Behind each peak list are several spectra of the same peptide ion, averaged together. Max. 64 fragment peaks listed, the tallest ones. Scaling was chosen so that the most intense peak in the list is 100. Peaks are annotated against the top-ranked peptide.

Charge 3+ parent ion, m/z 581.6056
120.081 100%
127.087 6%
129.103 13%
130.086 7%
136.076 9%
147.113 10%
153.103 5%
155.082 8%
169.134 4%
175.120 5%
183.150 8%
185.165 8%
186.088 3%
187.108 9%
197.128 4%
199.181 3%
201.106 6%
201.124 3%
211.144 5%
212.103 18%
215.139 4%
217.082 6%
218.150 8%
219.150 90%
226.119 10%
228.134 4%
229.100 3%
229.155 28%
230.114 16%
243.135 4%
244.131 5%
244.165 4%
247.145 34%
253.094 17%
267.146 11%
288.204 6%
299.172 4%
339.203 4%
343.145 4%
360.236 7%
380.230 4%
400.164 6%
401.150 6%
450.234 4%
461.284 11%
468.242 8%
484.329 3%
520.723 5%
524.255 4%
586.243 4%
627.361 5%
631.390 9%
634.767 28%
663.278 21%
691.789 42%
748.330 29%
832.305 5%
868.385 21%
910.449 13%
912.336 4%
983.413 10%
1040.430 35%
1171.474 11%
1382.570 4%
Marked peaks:
120.081 → Imm-F
219.150 → a2
247.145 → b2
212.103 → GGP internal
129.103 → y1-18
461.284 → y4
147.113 → y1
631.390 → y6
130.086 → y1-17
228.134 → IGG internal
First choice: FVIGGPM[Oxidation]GDC[Cysteinyl]GLTGRK, probability 0.90
Modifications: oxidation on M7 and cysteinylation on C10; Calculated mass: 1741.7950 Da; Matched intensity: 37%; Backbone bonds with an ion: 4 of 15; From protein: S-adenosylmethionine synthase (metK, P0A817); Residues: 231-246; Organism: Escherichia coli

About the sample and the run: The sample comes from Escherichia coli. How were the ions fragmented? By HCD.